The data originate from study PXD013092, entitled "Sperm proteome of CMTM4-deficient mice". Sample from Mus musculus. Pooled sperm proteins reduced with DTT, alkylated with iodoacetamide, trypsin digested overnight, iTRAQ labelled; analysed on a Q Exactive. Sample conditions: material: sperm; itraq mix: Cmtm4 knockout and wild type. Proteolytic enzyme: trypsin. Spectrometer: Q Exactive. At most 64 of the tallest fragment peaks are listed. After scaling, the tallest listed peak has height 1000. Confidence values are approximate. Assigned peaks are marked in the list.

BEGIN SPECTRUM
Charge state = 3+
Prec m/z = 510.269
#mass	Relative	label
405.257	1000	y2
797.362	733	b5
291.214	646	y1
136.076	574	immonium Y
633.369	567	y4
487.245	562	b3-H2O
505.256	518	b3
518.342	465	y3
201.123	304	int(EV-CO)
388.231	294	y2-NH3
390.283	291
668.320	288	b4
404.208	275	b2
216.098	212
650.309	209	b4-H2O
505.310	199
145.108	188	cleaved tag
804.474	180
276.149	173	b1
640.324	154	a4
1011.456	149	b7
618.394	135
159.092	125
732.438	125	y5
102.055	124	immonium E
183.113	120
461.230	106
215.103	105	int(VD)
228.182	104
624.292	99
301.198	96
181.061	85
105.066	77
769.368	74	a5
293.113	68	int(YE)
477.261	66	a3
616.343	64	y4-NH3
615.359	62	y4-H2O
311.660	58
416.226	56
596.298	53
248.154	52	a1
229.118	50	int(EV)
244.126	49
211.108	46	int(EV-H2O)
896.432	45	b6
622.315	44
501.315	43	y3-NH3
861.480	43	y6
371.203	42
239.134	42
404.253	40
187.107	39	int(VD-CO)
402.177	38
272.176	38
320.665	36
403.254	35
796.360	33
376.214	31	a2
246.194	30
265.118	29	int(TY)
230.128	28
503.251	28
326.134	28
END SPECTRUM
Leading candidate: (itraq4)-MQTYEVDLNK(itraq4) (99%)
Chemical formula: C61[13C]6H109N15[15N]2O21S
Calculated mass: 1527.7847 Da
Source protein: Succinate dehydrogenase [ubiquinone] iron-sulfur subunit, mitochondrial (Sdhb, Q9CQA3)
Species: Mus musculus
Observed mass: 1527.785 Da